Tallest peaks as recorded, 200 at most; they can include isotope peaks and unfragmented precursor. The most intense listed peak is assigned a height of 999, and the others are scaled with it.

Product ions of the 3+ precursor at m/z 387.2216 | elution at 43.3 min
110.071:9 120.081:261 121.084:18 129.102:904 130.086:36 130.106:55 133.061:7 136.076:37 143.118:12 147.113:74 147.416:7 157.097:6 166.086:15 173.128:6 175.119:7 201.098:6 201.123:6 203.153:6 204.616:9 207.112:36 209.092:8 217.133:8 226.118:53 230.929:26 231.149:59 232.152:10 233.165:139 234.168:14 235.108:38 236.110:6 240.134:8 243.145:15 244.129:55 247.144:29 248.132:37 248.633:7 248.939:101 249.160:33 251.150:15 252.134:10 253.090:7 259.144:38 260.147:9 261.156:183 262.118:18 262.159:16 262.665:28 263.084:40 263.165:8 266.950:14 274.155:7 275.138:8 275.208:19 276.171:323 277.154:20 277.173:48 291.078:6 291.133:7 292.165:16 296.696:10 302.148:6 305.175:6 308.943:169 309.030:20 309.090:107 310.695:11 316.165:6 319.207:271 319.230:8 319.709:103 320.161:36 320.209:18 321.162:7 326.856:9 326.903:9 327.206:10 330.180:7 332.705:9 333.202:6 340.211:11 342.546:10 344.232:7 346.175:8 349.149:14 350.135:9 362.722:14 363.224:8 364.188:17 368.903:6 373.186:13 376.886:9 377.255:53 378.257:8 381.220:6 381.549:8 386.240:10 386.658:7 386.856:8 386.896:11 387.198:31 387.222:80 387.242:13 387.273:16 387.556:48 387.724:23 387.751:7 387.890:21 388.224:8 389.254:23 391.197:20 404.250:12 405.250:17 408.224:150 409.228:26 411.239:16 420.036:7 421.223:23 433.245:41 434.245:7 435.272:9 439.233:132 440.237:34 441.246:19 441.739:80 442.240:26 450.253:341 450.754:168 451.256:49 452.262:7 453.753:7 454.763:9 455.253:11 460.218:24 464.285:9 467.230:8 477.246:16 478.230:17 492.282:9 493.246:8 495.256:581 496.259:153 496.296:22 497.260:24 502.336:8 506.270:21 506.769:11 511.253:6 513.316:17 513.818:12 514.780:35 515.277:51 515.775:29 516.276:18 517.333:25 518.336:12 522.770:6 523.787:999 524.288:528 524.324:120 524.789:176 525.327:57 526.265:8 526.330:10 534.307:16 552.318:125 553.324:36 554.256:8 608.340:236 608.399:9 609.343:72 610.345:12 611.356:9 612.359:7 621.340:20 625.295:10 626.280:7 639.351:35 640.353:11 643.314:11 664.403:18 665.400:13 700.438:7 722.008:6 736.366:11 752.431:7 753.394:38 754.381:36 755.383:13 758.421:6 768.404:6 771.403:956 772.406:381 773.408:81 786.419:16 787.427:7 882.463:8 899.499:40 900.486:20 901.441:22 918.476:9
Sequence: IFKYISFNK
Confidence: 0.99
Could also be: none
Matched intensity: 79%
Cleavages seen: 8 of 8
Neutral mass: 1158.643 Da
Order not fixed by the main ion series: none
Interpreted peaks: 120.081 immonium F, 121.084 immonium F+i, 129.102 y1-H2O, 130.086 y1-NH3, 130.106 y1-H2O+i, 136.076 immonium Y, 147.113 y1, 173.128 IS-CO internal, 201.123 IS internal, 204.616 y3²⁺, 207.112 SF-CO internal, 233.165 a2, 234.168 a2+i, 235.108 SF internal, 236.110 SF internal+i, 243.145 y2-H2O, 244.129 y2-NH3, 248.132 y4²⁺, 248.633 y4²⁺+i, 249.160 YI-CO internal, 261.156 b2, 262.118 FN internal, 262.159 b2+i, 276.171 FK internal, 277.154 YI internal, 277.173 FK internal+i, 292.165 KY internal, 333.202 b5²⁺, 346.175 YIS-H2O internal, 349.149 SFN internal, 364.188 YIS internal, 381.220 precursor-H2O³⁺, 381.549 precursor-NH3³⁺, 387.222 precursor³⁺, 387.556 precursor³⁺+i, 387.890 precursor³⁺+2i, 388.224 precursor³⁺+3i, 389.254 b3, 391.197 y3-NH3, 405.250 KYI internal, 408.224 y3, 409.228 y3+i, 439.233 FKY internal, 440.237 FKY internal+i, 441.246 b7-H2O²⁺, 441.739 b7-NH3²⁺, 442.240 b7-NH3²⁺+i, 450.253 b7²⁺, 450.754 b7²⁺+i, 451.256 b7²⁺+2i, 477.246 y4-H2O, 478.230 y4-NH3, 492.282 KYIS internal, 495.256 y4, 496.259 y4+i, 497.260 y4+2i, 511.253 YISF internal, 514.780 y8-H2O²⁺, 515.277 y8-NH3²⁺, 515.775 y8-NH3²⁺+i, 516.276 y8-NH3²⁺+2i, 523.787 y8²⁺, 524.288 y8²⁺+i, 524.324 a4, 524.789 y8²⁺+2i, 525.327 a4+i, 526.330 a4+2i, 534.307 b4-H2O, 552.318 b4, 553.324 b4+i, 608.340 y5, 609.343 y5+i, 610.345 y5+2i, 752.431 b6, 753.394 y6-H2O, 754.381 y6-NH3, 755.383 y6-NH3+i, 771.403 y6, 772.406 y6+i, 773.408 y6+2i, 899.499 b7

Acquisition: Recorded for this sample: run type: standard. The experiment used HCD for fragmentation. These are synthetic peptides, not a digest.